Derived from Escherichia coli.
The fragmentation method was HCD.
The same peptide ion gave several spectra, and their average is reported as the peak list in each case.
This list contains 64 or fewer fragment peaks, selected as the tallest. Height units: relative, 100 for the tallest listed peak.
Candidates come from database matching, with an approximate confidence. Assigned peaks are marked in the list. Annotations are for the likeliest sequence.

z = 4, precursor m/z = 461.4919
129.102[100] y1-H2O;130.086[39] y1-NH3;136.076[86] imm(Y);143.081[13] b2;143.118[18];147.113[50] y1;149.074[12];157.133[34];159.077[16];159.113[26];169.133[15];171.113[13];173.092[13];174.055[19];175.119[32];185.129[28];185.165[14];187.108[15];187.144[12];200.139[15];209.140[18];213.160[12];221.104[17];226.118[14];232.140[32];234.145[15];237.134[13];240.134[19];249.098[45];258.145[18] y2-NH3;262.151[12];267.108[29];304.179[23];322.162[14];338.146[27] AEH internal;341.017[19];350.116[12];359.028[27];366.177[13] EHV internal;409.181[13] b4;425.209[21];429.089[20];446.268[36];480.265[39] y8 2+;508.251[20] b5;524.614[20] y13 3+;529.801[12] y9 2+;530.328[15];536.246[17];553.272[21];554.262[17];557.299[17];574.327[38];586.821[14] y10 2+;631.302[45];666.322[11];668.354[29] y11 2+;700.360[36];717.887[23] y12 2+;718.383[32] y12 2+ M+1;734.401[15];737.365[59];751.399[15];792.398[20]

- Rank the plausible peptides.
  AAEHVYNVLRQEGTQK (0.99)

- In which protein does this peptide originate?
  2-methylisocitrate lyase (prpB, P77541), residues 246 to 261.

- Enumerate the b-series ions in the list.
  b2, b4 and b5.

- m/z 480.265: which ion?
  m/z 480.265 is identified as y8 2+, representing the last 8 residues (LRQEGTQK), charge 2+.

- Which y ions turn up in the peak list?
  y1, y8, y9, y10, y11, y12 and y13.